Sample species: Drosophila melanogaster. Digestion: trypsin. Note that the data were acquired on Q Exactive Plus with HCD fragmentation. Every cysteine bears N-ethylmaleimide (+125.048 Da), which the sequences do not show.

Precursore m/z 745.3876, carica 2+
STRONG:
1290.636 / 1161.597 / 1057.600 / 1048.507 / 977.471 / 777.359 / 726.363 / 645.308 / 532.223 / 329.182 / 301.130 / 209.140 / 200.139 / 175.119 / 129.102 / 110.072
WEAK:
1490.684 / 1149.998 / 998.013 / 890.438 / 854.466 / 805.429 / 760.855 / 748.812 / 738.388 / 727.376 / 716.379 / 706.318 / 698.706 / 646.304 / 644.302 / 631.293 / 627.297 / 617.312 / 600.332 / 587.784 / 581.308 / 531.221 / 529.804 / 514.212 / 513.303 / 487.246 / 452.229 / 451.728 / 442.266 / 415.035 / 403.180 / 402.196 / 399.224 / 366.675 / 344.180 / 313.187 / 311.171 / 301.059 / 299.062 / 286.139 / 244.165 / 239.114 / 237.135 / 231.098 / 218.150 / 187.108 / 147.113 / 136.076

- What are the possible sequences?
  AKEIASLANEMNAK
Posterior probability: 99%
Next best: none

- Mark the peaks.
  y1-H2O 129.102
y10 1048.507
y12 1290.636
y9 977.471
b2 200.139
y11 1161.597
b3 329.182
y7 777.359
y6 706.318
y1 147.113
b5 513.303
b4 442.266
b3-H2O 311.171
y8 890.438
b6 600.332
y2 218.150

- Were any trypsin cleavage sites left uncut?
  Cleavage did not occur after K2; the total is 1.

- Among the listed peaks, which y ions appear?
  y1, y2, y6, y7, y8, y9, y10, y11 and y12.